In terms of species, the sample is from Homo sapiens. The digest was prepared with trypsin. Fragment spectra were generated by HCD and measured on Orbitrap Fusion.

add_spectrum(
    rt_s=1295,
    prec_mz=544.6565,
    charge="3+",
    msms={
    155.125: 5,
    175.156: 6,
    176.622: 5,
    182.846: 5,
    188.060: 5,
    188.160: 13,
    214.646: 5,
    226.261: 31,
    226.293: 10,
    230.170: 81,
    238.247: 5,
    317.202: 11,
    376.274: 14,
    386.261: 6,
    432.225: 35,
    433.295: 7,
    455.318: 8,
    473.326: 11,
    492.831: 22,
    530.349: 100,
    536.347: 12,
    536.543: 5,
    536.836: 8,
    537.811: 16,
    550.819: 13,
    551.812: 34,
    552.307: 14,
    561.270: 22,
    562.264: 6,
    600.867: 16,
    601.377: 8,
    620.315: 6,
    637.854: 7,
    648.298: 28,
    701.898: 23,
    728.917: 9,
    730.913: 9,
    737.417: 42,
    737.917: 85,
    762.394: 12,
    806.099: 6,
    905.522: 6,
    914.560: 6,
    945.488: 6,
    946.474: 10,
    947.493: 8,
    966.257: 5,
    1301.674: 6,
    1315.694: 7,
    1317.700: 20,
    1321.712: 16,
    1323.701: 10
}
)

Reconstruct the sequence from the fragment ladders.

Precursor m/z 544.6565 at 3+ works out to 1630.948 Da neutral mass.

y series, read from the C-terminus, beginning at water plus a proton (19.018):
y1 376.274: +357.256 = K(+229.16)
y2 433.295: +57.021 = G
y3 530.349: +97.054 = P
Delta mass, final y ion to intact peptide (MH+): 1101.61 = a stretch that the mass alone does not identify

With a proton (1.007) as the starting point, the b ladder from the N-terminus reads:
b1 317.202: +316.195 = S with the terminal +229.16
b2 432.225: +115.023 = D
b3 561.270: +129.045 = E
b4 648.298: +87.028 = S

Between the cleavages of b 648.298 and y 530.349, by the precursor mass: 454.32 = a gap, perhaps K(+229.16) + P

Result: [+229.1629]-SDES<gap 454.32>PGK[+229.1629], incomplete where a mass is shown.

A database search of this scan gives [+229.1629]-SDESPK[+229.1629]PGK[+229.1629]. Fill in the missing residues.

PK[+229.1629] weighs 454.311, for the gap of 454.32.
The peptide's calculated mass is 1630.950 Da.

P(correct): 0.99
Annotation:
230.170,cleaved tag
317.202,b1
376.274,y1
432.225,b2
433.295,y2
492.831,y5^2
530.349,y3
536.347,y6^2
551.812,b6^2
561.270,b3
600.867,y7^2
648.298,b4